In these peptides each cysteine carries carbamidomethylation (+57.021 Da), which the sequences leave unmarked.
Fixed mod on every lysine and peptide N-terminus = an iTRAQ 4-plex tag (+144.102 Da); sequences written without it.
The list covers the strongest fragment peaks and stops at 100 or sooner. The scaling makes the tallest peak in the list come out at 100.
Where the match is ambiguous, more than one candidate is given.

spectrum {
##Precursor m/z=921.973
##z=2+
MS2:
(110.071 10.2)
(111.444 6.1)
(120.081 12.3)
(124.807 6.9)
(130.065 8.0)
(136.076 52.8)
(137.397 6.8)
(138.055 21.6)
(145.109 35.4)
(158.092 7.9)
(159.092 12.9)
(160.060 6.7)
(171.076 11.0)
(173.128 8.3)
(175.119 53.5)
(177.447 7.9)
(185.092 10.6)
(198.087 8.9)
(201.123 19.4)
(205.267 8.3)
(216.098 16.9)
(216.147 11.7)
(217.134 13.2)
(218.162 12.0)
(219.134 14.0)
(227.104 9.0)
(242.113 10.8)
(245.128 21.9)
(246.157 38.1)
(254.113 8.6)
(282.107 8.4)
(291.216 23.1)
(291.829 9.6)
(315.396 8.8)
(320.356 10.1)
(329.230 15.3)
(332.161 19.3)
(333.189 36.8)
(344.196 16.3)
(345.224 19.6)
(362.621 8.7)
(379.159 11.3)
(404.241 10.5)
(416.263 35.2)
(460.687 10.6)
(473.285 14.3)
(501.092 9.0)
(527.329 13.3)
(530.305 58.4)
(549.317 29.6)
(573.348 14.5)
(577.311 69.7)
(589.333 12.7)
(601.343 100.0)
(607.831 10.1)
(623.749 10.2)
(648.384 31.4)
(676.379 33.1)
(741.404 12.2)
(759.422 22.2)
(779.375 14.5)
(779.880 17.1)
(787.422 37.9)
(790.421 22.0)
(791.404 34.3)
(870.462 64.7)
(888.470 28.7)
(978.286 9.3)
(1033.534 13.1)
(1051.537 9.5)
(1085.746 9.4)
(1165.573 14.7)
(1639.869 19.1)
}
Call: TVAGGAWTYNTTSAVTV (secure, 99%)
Modified residues: only the fixed ones | Molecular formula: C79[13C]3H127N20[15N]O27 | Monoisotopic mass: 1841.9281 Da | Bond coverage: 11 of 16 | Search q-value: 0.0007 | Protein match: Large ribosomal subunit protein eL43 (Rpl37a, P61514) | Position in protein: 63-79 | Organism: Mus musculus | Neutral mass: 1841.931 Da | Order not fixed by the main ion series: T11-V15, T16-V17
Peak identities: imm. Y (136.076) | whole tag (145.109) | imm. W (159.092) | internal NT-H2O (198.087) | y2-H2O (201.123) | internal NT (216.098) | a1 (218.162) | y2 (219.134) | b1 (246.157) | b2 (345.224) | internal TYN (379.159) | b3 (416.263) | b4 (473.285) | b5 (530.305) | a6 (573.348) | b6 (601.343) | a7 (759.422) | b7 (787.422) | b8-H2O (870.462) | b8 (888.470) | b9 (1051.537) | b10 (1165.573)

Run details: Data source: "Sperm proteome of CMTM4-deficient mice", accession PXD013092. Origin (species): Mus musculus. Experimental condition: material: sperm; itraq mix: Cmtm4 knockout and wild type. Peptides were produced with trypsin as the protease. The measurements were made on Q Exactive.